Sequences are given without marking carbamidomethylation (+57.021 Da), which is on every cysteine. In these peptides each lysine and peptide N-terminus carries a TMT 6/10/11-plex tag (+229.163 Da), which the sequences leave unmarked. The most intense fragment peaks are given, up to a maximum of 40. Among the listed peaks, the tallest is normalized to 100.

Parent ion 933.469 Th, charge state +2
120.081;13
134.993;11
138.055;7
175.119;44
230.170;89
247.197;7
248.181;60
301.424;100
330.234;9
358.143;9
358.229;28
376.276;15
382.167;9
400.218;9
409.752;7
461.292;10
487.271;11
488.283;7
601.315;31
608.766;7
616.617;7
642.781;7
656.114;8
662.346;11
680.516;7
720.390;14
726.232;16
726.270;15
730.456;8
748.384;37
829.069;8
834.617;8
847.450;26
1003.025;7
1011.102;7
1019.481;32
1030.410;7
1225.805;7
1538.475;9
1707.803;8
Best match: QENFVPMESSALER
Match confidence: almost certain
Mods: only the fixed ones
Explained intensity: 50%
Cleavages seen: 8 of 13
From protein: Calmodulin-binding transcription activator 1 (Camta1, A2A891)
Observed mass: 1864.923 Da
Fragment ions:
120.081;13 (imm. F)
134.993;11 (none)
138.055;7 (none)
175.119;44 (y1)
230.170;89 (whole tag)
247.197;7 (none)
248.181;60 (none)
301.424;100 (none)
330.234;9 (a1)
358.143;9 (internal PME)
358.229;28 (b1)
376.276;15 (none)
382.167;9 (none)
400.218;9 (y3-NH3)
409.752;7 (none)
461.292;10 (none)
487.271;11 (b2)
488.283;7 (y4)
601.315;31 (b3)
608.766;7 (none)
616.617;7 (none)
642.781;7 (none)
656.114;8 (none)
662.346;11 (y6)
680.516;7 (none)
720.390;14 (a4)
726.232;16 (none)
726.270;15 (none)
730.456;8 (none)
748.384;37 (b4)
829.069;8 (none)
834.617;8 (none)
847.450;26 (b5)
1003.025;7 (none)
1011.102;7 (none)
1019.481;32 (y9)
1030.410;7 (none)
1225.805;7 (none)
1538.475;9 (none)
1707.803;8 (none)

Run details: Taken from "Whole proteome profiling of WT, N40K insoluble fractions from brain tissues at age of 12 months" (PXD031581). The sample was obtained from Mus musculus. Recorded for this sample: run type: fraction series; material: hippocampus; time: 12 months of age; extract: RIPA-insoluble fraction (8 M urea, 2% SDS); tmt mix: wild type and N40K transgenic; fraction: 29. Cleavage enzyme: trypsin. Spectra were recorded on Q Exactive HF using HCD fragmentation.